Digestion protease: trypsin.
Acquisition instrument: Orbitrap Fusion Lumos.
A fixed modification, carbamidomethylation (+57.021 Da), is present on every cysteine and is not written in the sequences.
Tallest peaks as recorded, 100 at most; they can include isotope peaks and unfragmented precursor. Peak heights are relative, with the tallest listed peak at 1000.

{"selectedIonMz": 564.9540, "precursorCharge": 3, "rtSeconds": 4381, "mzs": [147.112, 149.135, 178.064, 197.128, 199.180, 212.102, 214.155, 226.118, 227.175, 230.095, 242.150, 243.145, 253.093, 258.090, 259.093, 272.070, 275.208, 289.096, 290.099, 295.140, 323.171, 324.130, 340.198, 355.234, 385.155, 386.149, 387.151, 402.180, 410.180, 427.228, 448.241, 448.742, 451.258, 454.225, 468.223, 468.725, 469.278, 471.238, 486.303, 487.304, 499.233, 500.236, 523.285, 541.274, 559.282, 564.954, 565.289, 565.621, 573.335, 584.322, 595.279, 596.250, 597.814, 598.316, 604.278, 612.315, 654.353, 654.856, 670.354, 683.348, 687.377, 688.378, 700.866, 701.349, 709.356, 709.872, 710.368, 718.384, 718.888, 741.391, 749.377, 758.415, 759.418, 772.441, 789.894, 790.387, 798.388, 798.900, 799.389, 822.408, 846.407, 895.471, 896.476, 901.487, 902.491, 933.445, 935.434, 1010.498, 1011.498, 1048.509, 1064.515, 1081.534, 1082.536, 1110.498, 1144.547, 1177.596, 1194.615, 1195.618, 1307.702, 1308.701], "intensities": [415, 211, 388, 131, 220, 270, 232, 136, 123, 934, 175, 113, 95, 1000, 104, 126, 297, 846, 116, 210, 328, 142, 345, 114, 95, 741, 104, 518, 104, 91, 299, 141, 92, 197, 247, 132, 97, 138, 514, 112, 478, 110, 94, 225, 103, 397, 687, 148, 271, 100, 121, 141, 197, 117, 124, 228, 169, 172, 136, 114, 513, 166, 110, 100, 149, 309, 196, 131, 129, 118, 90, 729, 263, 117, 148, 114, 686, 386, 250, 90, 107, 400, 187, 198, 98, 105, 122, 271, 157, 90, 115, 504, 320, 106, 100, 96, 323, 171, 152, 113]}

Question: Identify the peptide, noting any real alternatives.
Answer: PCQLLADHANSPNKK (very high, 99%)

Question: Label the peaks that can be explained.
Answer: y1 (147.112), int(LL-CO) (199.180), int(PN) (212.102), int(QL-CO) (214.155), int(LL) (227.175), a2 (230.095), int(QL) (242.150), int(NK) (243.145), int(DH) (253.093), b2 (258.090), b2 isotope (259.093), y2 (275.208), int(CQ) (289.096), int(CQ) isotope (290.099), int(ADH) (324.130), int(PNK) (340.198), int(QLL) (355.234), b3 (386.149), b3 isotope (387.151), int(CQL) (402.180), int(HANS) (410.180), int(SPNK) (427.228), y8++ (448.241), y8++ isotope (448.742), b8++ (468.223), b8++ isotope (468.725), y4-NH3 (469.278), a4 (471.238), y4 (486.303), y4 isotope (487.304), b4 (499.233), b4 isotope (500.236), y10++ (541.274), precursor-NH3+++ (559.282), precursor+++ (564.954), precursor+++ isotope (565.289), precursor+++ 2nd isotope (565.621), y5 (573.335), a5 (584.322), y11++ (597.814), y11++ isotope (598.316), b11++ (604.278), b5 (612.315), y12++ (654.353), y12++ isotope (654.856), y6-NH3 (670.354), b6 (683.348), y6 (687.377), y6 isotope (688.378), y13-NH3++ (709.872), y13-NH3++ isotope (710.368), y13++ (718.384), y13++ isotope (718.888), y7-NH3 (741.391), y7 (758.415), y7 isotope (759.418), y14-NH3++ (789.894), b7 (798.388), b7 isotope (799.389), y8 (895.471), y8 isotope (896.476), b8 (935.434), y9 (1010.498), y9 isotope (1011.498), y10-NH3 (1064.515), y10 (1081.534), y10 isotope (1082.536), y11-NH3 (1177.596), y11 (1194.615), y11 isotope (1195.618), y12 (1307.702), y12 isotope (1308.701)

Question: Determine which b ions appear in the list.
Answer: b2, b3, b4, b5, b6, b7, b8 and b11.

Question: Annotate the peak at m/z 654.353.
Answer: Peak at m/z 654.353, assigned y12++: the last 12 residues (LLADHANSPNKK), charge 2+.

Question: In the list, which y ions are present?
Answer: y1, y2, y4, y5, y6, y7, y8, y9, y10, y11, y12 and y13.

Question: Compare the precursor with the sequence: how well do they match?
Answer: Theoretical m/z = 564.9544, thus error = -0.7 ppm.